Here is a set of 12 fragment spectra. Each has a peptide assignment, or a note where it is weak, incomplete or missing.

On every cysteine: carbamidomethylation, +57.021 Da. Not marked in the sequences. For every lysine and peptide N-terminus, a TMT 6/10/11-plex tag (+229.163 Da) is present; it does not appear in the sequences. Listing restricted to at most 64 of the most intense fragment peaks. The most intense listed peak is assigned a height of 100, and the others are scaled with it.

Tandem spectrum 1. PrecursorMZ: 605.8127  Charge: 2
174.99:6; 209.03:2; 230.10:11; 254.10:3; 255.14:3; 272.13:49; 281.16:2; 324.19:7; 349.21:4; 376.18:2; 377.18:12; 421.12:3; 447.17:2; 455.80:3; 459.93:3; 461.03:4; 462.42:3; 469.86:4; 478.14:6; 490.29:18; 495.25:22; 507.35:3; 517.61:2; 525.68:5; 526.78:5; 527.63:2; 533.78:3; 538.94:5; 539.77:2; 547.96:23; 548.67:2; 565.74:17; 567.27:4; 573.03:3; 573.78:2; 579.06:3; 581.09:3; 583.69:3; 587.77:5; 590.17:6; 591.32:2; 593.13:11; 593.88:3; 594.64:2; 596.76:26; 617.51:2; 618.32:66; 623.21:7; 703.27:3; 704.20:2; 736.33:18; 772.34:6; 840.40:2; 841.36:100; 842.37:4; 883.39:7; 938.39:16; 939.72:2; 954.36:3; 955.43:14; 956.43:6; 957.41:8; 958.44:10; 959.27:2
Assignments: 174.99 [y1 +R], 272.13 [y2 +P], 593.13 [y5 +PGS[Phospho]], 377.18 [b1 +F], 490.29 [b2 +L], 618.32 [b3 +Q], 772.34 [b5 +PG], 254.10 [y2-H2O], 255.14 [y2-NH3], 421.12 [y3-H2O], 478.14 [y4-H2O], 495.25 [y5-H3PO4], 623.21 [y6-H3PO4], 703.27 [y6-H2O], 736.33 [y7-H3PO4], 841.36 [b6-H3PO4], 938.39 [b7-H3PO4], 349.21 [a1], 462.42 [a2], 596.76 [precursor-H2O++], 842.37 [b6-H3PO4 isotope]
Peptide candidates:
#1 FLQPGS[Phospho]PR | confident
Modifications: phosphorylation on S6

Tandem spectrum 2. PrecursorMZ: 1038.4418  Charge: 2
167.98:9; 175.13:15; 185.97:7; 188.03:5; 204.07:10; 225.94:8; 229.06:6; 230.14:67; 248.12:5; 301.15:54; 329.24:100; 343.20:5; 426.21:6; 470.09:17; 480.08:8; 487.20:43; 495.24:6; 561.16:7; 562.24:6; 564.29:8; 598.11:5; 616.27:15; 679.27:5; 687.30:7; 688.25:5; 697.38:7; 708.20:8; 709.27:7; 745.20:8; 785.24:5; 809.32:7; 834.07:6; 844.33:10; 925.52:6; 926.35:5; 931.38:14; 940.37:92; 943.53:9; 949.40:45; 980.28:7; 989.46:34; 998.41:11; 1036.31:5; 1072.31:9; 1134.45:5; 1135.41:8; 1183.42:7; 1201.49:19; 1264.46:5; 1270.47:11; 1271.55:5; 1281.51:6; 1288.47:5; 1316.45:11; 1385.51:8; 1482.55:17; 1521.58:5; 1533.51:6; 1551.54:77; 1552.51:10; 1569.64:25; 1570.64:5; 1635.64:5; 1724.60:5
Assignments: 175.13 [y1 +R], 487.20 [y4 +PQS], 616.27 [y5 +E], 745.20 [y6 +E], 844.33 [y7 +V], 943.53 [y8 +V], 1072.31 [y9 +E], 1201.49 [y10 +E], 1316.45 [y11 +D], 329.24 [b1 +V], 426.21 [b2 +P], 470.09 [y4-NH3], 598.11 [y5-H2O], 925.52 [y8-H2O], 1183.42 [y10-H2O], 1385.51 [y12-H3PO4], 495.24 [b3-H3PO4], 1134.45 [b8-H3PO4], 301.15 [a1], 989.46 [precursor-H3PO4++]
Peptide candidates:
#1 VPS[Phospho]S[Phospho]DEEVVEEPQSR | confident
Modifications: phosphorylation on S3 and phosphorylation on S4

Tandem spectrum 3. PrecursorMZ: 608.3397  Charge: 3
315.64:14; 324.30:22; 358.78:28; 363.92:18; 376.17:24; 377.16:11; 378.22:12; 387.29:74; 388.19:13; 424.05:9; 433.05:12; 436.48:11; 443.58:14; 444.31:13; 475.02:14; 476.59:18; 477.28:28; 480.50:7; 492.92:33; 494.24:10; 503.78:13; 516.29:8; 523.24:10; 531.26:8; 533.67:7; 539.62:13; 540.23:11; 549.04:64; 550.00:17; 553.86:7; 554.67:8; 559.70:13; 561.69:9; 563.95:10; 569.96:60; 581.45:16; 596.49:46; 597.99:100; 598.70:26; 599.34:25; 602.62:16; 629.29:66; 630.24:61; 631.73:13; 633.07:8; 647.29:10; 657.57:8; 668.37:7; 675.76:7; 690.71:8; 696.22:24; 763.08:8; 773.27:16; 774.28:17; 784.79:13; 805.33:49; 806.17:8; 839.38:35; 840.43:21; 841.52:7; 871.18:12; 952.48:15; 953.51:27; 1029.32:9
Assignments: 376.17 [y1 +K], 647.29 [y4 +PSS], 324.30 [y4++], 871.18 [y6 +GS[Phospho]], 436.48 [y6++], 492.92 [y7++ +I], 597.99 [y9++ +PI], 516.29 [b3 +ANT], 629.29 [b4 +I], 839.38 [b6 +PI], 952.48 [b7 +I], 631.73 [b11-H3PO4++], 675.76 [b12-H3PO4++], 387.29 [a2 or y6-H3PO4++], 549.04 [y8++ or y9-H3PO4++], 840.43 [b6 isotope]
Peptide candidates:
#1 ANTIPIIGS[Phospho]PSSK | fairly confident
Modifications: phosphorylation on S9

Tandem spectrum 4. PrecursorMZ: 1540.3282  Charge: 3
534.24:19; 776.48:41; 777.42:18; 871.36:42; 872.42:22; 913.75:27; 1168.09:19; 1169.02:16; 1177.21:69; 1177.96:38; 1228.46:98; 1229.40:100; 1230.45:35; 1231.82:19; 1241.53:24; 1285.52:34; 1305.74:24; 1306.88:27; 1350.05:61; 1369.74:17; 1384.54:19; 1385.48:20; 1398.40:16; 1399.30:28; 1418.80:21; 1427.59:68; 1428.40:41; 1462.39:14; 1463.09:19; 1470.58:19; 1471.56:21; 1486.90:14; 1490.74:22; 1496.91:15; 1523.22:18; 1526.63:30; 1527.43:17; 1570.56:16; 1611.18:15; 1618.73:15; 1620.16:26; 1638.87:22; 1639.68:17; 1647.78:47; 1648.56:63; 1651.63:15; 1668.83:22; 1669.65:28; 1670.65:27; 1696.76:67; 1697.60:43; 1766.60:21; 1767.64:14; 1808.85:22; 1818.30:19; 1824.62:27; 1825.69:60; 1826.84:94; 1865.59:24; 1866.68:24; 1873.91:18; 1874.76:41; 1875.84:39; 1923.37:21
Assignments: none
Peptide candidates: no peptide assigned

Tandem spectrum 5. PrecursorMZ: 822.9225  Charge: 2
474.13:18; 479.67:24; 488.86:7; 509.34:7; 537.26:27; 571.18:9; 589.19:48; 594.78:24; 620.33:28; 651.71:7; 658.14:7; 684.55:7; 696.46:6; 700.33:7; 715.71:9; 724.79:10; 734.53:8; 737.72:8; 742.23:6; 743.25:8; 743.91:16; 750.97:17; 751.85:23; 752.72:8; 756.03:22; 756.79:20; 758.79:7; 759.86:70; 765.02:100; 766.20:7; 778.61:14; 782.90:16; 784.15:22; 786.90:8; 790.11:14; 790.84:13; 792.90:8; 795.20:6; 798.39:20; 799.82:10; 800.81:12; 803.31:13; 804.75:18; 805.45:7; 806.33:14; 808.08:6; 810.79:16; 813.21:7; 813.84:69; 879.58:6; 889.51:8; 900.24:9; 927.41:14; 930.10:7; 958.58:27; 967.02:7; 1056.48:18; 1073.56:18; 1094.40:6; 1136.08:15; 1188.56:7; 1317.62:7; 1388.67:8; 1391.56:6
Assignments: 620.33 [y3 +PFK], 889.51 [y5 +IR], 1056.48 [y6 +S[Phospho]], 474.13 [b2 +ED], 589.19 [b3 +D], 958.58 [y6-H3PO4], 479.67 [y6-H3PO4++], 1073.56 [y7-H3PO4], 537.26 [y7-H3PO4++], 1188.56 [y8-H3PO4], 594.78 [y8-H3PO4++], 571.18 [b3-H2O], 658.14 [b4-H3PO4], 927.41 [b6-H3PO4], 1094.40 [a7], 813.84 [precursor-H2O++]
Peptide candidates:
#1 EDDS[Phospho]IRPFK | confident
Modifications: phosphorylation on S4

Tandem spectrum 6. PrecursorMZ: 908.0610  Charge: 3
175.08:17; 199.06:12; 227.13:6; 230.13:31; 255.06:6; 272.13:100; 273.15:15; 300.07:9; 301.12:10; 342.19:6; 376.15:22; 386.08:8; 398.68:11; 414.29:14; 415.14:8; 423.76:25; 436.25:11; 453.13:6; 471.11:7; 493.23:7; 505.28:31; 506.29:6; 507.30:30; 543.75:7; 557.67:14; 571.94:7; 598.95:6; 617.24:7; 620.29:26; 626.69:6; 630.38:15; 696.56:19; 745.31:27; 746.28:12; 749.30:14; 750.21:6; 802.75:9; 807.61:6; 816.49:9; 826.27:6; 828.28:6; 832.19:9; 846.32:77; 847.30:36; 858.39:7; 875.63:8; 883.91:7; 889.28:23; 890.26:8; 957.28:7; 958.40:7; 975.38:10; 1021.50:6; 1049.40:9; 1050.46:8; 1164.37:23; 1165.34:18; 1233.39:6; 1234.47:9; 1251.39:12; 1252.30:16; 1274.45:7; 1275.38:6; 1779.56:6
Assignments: 376.15 [y1 +K], 505.28 [y2 +E], 620.29 [y3 +D], 749.30 [y4 +E], 846.32 [y5 +P], 423.76 [y5++], 975.38 [y6 +E], 301.12 [b1 +A], 414.29 [b2 +I], 630.38 [b4 +SE], 745.31 [b5 +D], 889.28 [b7 +SG], 1049.40 [b8 +C], 1164.37 [b9 +D], 1251.39 [b10 +S], 626.69 [b10++], 1274.45 [y9-H3PO4], 1233.39 [b10-H2O], 617.24 [b10-H2O++], 1021.50 [a8], 506.29 [y2 isotope], 746.28 [b5 isotope], 750.21 [y4 isotope], 847.30 [y5 isotope], 890.26 [b7 isotope], 1050.46 [b8 isotope], 1165.34 [b9 isotope], 1275.38 [y9-H3PO4 isotope]
Peptide candidates:
#1 AISEDSGCDSVT[Phospho]DTEPEDEK | tentative
#2 AISEDSGCDSVTDT[Phospho]EPEDEK | doubtful
#3 AISEDSGCDS[Phospho]VTDTEPEDEK | doubtful
These differ only in where the modification sits.

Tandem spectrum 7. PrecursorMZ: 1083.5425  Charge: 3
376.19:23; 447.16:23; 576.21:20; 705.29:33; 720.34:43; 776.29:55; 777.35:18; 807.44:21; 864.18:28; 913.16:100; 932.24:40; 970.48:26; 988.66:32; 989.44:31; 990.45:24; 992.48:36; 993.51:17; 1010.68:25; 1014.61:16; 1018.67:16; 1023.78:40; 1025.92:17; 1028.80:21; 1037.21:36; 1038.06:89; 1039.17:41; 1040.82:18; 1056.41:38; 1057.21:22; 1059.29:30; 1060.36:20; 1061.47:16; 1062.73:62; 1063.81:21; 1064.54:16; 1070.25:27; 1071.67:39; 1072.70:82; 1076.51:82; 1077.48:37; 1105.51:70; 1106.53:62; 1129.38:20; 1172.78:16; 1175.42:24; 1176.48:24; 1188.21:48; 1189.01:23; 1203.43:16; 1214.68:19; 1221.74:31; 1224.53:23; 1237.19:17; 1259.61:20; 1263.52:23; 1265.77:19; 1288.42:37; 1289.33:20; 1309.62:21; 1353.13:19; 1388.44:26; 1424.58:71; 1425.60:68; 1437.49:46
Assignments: 376.19 [y1 +K], 447.16 [y2 +A], 576.21 [y3 +E], 705.29 [y4 +E], 776.29 [y5 +A], 989.44 [y8 +GGV], 1076.51 [y9 +S], 1175.42 [y10 +V], 913.16 [y16++], 970.48 [y17++ +D], 1072.70 [y19++ +GM[Oxidation]], 1129.38 [y20++ +I], 1221.74 [y22++ +GQ], 720.34 [b4], 807.44 [b5 +S], 992.48 [b7 +GQ], 1105.51 [b8 +I], 1309.62 [b10 +GM[Oxidation]], 1424.58 [b11 +D], 1037.21 [b17++], 1237.19 [b22++], 1437.49 [b26++], 988.66 [b17-H3PO4++], 1188.21 [b22-H3PO4++], 1263.52 [b23-H2O++], 864.18 [y15++ or y16-H3PO4++], 932.24 [y7 or b16-H3PO4++], 1288.42 [y11 or b24-H3PO4++], 777.35 [y5 isotope], 990.45 [y8 isotope], 993.51 [b7 isotope], 1077.48 [y9 isotope], 1106.53 [b8 isotope], 1425.60 [b11 isotope]
Peptide candidates:
#1 TIYISGQIGM[Oxidation]DPSS[Phospho]GQLVSGGVAEEAK | tentative
#2 TIYISGQIGM[Oxidation]DPS[Phospho]SGQLVSGGVAEEAK | tentative
These differ only in where the modification sits.

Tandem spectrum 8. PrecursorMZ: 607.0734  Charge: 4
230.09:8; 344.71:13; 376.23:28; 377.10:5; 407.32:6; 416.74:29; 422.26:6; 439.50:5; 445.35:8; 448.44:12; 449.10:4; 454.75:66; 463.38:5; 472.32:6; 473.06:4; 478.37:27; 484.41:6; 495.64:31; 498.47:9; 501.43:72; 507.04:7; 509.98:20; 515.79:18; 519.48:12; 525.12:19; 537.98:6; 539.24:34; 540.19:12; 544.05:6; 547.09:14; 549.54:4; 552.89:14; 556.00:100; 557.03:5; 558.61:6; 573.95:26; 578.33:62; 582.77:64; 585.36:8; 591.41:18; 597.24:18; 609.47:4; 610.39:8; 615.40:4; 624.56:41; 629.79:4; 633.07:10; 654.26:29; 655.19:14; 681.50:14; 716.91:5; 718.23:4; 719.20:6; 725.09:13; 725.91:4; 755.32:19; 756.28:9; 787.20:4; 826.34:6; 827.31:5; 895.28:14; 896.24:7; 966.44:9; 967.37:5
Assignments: 376.23 [y1 +K], 539.24 [y2 +Y], 654.26 [y3 +D], 755.32 [y4 +T], 826.34 [y5 +A], 344.71 [b2++ +TK], 498.47 [b5++ +PPL], 556.00 [b6++ +D], 624.56 [b7++ +H], 416.74 [b7+++], 681.50 [b8++ +N], 454.75 [b8+++], 716.91 [b9++ +A], 478.37 [b9+++], 591.41 [b12+++ +S[Phospho]AT], 966.44 [y7-H3PO4], 609.47 [y9-H3PO4++], 501.43 [b10-H3PO4+++], 787.20 [b11-H3PO4++], 895.28 [y6-H3PO4 or b13-H3PO4++], 582.77 [precursor-H3PO4++++], 377.10 [y1 isotope], 540.19 [y2 isotope], 655.19 [y3 isotope], 756.28 [y4 isotope], 967.37 [y7-H3PO4 isotope]
Peptide candidates:
#1 TKPPLDHNAS[Phospho]ATDYK | fairly confident
Modifications: phosphorylation on S10

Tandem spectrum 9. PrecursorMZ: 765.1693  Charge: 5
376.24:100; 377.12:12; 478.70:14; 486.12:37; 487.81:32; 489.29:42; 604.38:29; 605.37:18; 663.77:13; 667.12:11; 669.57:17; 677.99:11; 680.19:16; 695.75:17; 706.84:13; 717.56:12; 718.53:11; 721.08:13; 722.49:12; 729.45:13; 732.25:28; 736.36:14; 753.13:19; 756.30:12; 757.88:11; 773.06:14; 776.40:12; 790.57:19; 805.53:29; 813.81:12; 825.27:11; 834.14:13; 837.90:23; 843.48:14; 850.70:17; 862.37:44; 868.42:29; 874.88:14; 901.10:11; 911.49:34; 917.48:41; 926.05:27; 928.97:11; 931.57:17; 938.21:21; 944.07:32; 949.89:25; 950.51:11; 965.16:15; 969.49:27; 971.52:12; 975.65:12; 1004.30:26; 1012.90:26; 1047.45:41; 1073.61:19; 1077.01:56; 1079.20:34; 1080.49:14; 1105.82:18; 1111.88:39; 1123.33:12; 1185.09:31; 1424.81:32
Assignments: none
Peptide candidates: none found

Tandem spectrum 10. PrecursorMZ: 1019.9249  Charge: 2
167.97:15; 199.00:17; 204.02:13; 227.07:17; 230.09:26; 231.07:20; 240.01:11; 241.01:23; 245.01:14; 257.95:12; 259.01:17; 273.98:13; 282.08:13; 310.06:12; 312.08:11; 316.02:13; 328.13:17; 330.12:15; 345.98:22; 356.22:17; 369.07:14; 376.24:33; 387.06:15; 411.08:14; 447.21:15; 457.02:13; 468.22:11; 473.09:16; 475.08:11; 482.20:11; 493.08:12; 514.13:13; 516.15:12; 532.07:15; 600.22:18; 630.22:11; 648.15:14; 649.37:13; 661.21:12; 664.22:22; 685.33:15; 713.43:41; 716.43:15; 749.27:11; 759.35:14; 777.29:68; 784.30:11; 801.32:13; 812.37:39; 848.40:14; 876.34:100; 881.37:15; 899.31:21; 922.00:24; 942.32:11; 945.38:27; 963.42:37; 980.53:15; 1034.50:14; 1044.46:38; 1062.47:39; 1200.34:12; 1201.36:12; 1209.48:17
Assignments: none
Peptide candidates: not identified

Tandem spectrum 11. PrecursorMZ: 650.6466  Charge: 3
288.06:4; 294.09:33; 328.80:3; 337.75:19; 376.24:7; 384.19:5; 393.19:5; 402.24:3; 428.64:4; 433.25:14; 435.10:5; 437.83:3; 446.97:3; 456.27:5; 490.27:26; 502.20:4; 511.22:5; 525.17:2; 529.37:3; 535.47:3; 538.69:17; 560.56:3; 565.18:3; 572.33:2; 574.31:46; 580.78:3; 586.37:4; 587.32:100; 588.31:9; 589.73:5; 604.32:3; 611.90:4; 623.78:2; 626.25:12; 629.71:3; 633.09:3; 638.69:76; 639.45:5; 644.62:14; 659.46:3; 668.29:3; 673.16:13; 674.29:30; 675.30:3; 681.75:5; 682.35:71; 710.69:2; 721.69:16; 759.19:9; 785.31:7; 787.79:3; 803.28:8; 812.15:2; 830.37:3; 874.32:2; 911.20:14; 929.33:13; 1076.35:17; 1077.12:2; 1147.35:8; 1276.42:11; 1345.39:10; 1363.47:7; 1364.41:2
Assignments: 376.24 [y1 +K], 433.25 [y2 +G], 490.27 [y3 +G], 587.32 [y4 +P], 294.09 [y4++], 674.29 [y5 +S], 337.75 [y5++], 402.24 [y6++ +E], 874.32 [y7 +A], 437.83 [y7++], 511.22 [y8++ +F], 604.32 [y10++ +SV], 830.37 [b6], 929.33 [b7 +V], 1076.35 [b8 +F], 538.69 [b8++], 1147.35 [b9 +A], 574.31 [b9++], 1276.42 [b10 +E], 638.69 [b10++], 1363.47 [b11 +S], 682.35 [b11++], 759.19 [b13++ +PG], 787.79 [b14++ +G], 785.31 [y6-H2O], 502.20 [y8-H2O++], 812.15 [b6-H2O], 911.20 [b7-H2O], 525.17 [b9-H3PO4++], 565.18 [b9-H2O++], 589.73 [b10-H3PO4++], 629.71 [b10-H2O++], 1345.39 [b11-H2O], 673.16 [b11-H2O++], 681.75 [b12-H3PO4++], 721.69 [b12-H2O++], 803.28 [y6 or y14++], 644.62 [precursor-H2O+++], 588.31 [y4 isotope], 675.30 [y5 isotope], 1364.41 [b11 isotope]
Peptide candidates:
#1 DSGS[Phospho]SSVFAESPGGK | tentative
#2 DS[Phospho]GSSSVFAESPGGK | doubtful
#3 DSGSS[Phospho]SVFAESPGGK | doubtful
These differ only in where the modification sits.

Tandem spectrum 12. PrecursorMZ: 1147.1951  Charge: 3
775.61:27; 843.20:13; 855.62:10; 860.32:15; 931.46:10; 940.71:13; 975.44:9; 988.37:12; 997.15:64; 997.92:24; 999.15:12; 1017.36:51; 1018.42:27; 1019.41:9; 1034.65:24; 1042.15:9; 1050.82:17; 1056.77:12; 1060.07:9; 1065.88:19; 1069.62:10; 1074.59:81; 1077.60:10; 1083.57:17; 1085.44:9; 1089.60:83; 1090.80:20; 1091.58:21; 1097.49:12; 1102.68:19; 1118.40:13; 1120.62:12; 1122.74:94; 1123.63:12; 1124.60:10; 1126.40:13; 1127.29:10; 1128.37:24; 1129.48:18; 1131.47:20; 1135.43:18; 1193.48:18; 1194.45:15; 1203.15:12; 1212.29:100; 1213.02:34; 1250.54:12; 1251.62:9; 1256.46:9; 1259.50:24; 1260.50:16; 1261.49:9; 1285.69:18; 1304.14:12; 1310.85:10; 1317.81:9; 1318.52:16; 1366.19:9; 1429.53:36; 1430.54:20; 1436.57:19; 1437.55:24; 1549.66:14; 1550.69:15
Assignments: none
Peptide candidates: no peptide assigned

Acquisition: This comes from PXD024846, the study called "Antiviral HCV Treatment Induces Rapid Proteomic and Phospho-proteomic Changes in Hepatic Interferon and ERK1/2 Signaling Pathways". The material is from Homo sapiens. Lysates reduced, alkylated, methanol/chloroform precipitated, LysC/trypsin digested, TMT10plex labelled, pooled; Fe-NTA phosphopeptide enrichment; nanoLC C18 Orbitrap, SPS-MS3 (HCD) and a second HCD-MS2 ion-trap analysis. Recorded on Orbitrap Fusion. Fragment m/z values are accurate only to about 0.5.